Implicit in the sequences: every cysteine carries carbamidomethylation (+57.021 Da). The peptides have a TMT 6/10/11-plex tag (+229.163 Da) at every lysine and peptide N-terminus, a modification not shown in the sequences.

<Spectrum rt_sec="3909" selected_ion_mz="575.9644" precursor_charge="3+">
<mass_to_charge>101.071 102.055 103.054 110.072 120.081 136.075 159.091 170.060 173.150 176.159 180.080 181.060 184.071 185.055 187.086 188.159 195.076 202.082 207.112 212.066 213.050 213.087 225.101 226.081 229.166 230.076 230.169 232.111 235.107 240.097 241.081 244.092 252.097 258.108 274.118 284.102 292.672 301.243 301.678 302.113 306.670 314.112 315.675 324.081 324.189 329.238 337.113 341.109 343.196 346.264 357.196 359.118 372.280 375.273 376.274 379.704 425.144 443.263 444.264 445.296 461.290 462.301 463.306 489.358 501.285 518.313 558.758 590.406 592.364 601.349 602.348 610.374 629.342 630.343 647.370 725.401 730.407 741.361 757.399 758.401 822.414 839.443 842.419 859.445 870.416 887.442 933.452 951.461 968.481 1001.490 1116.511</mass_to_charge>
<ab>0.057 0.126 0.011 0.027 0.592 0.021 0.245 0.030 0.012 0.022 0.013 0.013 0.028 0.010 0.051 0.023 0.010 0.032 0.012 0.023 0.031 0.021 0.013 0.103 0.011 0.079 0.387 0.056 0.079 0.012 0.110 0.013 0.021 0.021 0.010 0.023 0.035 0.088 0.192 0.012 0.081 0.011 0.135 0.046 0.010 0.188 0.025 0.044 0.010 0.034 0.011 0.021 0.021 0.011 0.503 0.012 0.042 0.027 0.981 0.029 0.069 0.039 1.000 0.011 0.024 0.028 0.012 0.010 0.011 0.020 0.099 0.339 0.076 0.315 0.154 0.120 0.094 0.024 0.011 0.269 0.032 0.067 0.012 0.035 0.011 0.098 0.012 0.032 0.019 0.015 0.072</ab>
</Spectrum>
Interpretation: VDWQENDFSK (very high, 99%)
Modifications: only the fixed ones
Elemental formula: C72[13C]8H118N16[15N]2O24
Precursor mass error: -3.6 ppm
Explained intensity: 78%
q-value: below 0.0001
Source protein: Acetyl-CoA carboxylase 1 (Acaca, Q5SWU9)
Location: 266-275
Species: Mus musculus
Order taken from the database: none
Matched peaks:
y2 463.306
b2 444.264
Imm-F 120.081
y1 376.274
intact tag 230.169
y3 610.374
b3 630.343
b4 758.401
Imm-W 159.091
b1 329.238
Imm-E 102.055
y4 725.401
internal EN-H2O 226.081
a3 602.348
b5 887.442
a4 730.407
a1 301.243
internal FS 235.107
internal ND 230.076
b7 1116.511
y5 839.443
Imm-Q 101.071
internal END-H2O 341.109
a5 859.445
y6-NH3 951.461
y5-NH3 822.414
internal ND-CO 202.082
y2-H2O 445.296
internal QE 258.108
internal END 359.118
y6 968.481
b6 1001.490
internal EN 244.092
internal FS-CO 207.112
internal QE-H2O 240.097
internal DW 302.113
b5-NH3 870.416
y3-H2O 592.364
internal DW-CO 274.118

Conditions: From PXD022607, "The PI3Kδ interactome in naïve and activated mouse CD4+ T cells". This sample is of Mus musculus origin. Conditions of this sample: material: CD4+ T cell blasts; extract: streptavidin affinity purification; mixed: p110δ-AviTag vs control pull-down, unstimulated vs TCR-stimulated. The digestion used trypsin. Fragment spectra were generated by HCD and measured on Q Exactive Plus.